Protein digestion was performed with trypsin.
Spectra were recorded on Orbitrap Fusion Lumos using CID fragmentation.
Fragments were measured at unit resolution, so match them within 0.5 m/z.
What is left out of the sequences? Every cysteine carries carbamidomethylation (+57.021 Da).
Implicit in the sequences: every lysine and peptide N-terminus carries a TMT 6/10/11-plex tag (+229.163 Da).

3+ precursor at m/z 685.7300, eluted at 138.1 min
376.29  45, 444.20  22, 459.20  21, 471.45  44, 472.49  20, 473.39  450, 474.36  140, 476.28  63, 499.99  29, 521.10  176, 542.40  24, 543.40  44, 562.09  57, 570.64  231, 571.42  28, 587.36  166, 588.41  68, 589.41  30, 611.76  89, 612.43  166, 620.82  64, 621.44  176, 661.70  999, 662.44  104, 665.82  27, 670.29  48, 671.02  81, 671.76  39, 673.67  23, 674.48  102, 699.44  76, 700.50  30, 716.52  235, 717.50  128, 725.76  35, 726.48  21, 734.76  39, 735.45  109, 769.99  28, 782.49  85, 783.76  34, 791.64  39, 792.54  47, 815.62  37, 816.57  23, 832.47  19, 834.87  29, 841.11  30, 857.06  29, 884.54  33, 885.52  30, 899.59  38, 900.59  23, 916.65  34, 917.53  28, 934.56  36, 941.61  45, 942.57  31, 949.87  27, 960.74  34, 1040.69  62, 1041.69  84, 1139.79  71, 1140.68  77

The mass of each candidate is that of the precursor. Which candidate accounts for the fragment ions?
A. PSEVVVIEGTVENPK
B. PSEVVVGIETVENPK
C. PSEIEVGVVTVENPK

Select C (PSEIEVGVVTVENPK).

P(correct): 99%
Ion assignments:
| m/z | ion |
|---|---|
| 376.29 | y1 |
| 473.39 | y2 |
| 587.36 | y3 |
| 716.52 | y4 |
| 815.62 | y5 |
| 916.65 | y6 |
| 543.40 | b3 |
| 884.54 | b6 |
| 941.61 | b7 |
| 1040.69 | b8 |
| 521.10 | b8 2+ |
| 1139.79 | b9 |
| 570.64 | b9 2+ |
| 699.44 | y4-NH3 |
| 899.59 | y6-NH3 |
| 661.70 | b11-H2O 2+ |
| 474.36 | y2 isotope |
| 588.41 | y3 isotope |
| 717.50 | y4 isotope |
| 816.57 | y5 isotope |
| 900.59 | y6-NH3 isotope |
| 942.57 | b7 isotope |